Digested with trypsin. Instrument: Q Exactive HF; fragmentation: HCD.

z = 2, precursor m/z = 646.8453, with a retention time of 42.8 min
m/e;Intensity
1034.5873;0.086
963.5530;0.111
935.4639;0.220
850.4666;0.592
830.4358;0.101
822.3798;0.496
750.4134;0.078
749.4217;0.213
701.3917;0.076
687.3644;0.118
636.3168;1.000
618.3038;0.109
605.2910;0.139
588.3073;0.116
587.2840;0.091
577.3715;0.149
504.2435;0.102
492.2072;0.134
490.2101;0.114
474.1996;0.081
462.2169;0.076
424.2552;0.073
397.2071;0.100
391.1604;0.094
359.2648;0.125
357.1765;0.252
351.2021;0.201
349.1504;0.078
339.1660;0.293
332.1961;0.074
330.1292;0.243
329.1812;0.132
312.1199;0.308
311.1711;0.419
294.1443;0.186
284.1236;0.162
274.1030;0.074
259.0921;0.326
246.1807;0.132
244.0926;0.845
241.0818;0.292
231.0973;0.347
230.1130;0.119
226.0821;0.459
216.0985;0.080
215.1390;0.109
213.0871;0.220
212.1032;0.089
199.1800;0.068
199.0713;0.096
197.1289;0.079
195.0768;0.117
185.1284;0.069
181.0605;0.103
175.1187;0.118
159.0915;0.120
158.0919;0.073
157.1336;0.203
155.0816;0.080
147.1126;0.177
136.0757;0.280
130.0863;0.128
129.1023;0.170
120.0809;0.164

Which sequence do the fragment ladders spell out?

The precursor, m/z 646.8453 with charge state 2+, has neutral mass 1291.676 Da.

Series: y; read from: C-terminus; start: water plus a proton (19.018):
y1 147.1126: +128.0948 = K
y2 246.1807: +99.0681 = V
y3 359.2648: +113.0841 = L/I
y5 577.3715: +218.1067 = a mass that would fit A + F
y7 749.4217: +172.0502 = a mass that would fit D + G
y8 850.4666: +101.0449 = T
y9 963.5530: +113.0864 = L/I
y10 1034.5873: +71.0343 = A
MH+ exceeds the last y ion by 258.10, corresponding to a mass that would fit E + E

b series, N-terminal residue first, counted from a proton (1.007):
b2 259.0921: +258.0848 = a mass that would fit E + E
b3 330.1292: +71.0371 = A

Sequence with mass gaps: [gap 258.0848]ALT[gap 172.0502][gap 218.1067]LVK. Each L may be isoleucine.

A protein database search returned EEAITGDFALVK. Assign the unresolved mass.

258.0848 = EE (calculated 258.085)
172.0502 = GD (calculated 172.048)
218.1067 = FA (calculated 218.106)
Whole peptide: calculated 1291.666 Da, measured 1291.676.

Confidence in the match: probable, 90%
Fragment matches: 850.4666 is y8, 231.0973 is a2, 259.0921 is b2, 312.1199 is b3-H2O, 241.0818 is b2-H2O, 330.1292 is b3, 749.4217 is y7, 147.1126 is y1, 129.1023 is y1-H2O, 120.0809 is imm F, 577.3715 is y5, 246.1807 is y2, 130.0863 is y1-NH3, 359.2648 is y3, 963.5530 is y9, 391.1604 is internal GDFA, 1034.5873 is y10, 332.1961 is internal FAL, 274.1030 is internal TGD